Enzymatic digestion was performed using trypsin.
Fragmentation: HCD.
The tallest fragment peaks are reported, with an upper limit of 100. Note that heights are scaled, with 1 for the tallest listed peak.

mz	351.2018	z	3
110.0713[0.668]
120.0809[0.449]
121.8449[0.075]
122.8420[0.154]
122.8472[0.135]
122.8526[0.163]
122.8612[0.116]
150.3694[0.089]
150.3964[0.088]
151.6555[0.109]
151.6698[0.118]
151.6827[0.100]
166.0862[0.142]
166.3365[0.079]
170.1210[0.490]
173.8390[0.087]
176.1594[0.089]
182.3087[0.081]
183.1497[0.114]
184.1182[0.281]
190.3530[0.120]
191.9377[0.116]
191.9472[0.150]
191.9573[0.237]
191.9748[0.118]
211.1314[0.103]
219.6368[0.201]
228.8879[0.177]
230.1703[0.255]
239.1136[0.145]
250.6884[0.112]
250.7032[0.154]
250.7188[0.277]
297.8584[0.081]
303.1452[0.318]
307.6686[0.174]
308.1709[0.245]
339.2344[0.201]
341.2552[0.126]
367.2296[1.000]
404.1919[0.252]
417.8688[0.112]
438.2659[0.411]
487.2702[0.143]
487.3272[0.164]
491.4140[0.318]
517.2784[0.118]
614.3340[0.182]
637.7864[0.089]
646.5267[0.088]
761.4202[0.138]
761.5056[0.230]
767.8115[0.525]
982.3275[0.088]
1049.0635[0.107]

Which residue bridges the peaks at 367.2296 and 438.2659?
Gap 71.0363: alanine (A), residue mass 71.0371.

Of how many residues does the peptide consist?
Number of residues: 7.

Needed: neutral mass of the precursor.
Evaluating 3 × (m/z − 1.00728) gives 1050.584 Da.

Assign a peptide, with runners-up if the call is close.
[TMT6plex]-HAPLTHF (prob. 99%)

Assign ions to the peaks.
166.09 (y1+), 303.15 (y2+), 404.19 (y3+), 517.28 (y4+), 614.33 (y5+), 307.67 (y5++), 367.23 (b1+), 184.12 (b1++), 438.27 (b2+), 219.64 (b2++), 339.23 (a1+), 239.11 (internal TH), 110.07 (immonium H), 120.08 (immonium F), 230.17 (cleaved tag)

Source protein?
L-lactate oxidase (E6L36_03015, A0AB74IAN4), residues 361 to 367 (shared; other genes: 1).

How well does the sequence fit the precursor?
Referenced to the computed m/z of 351.2011, the error is +2.1 ppm.

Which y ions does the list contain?
y1, y2, y3, y4 and y5.

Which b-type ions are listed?
b1 and b2.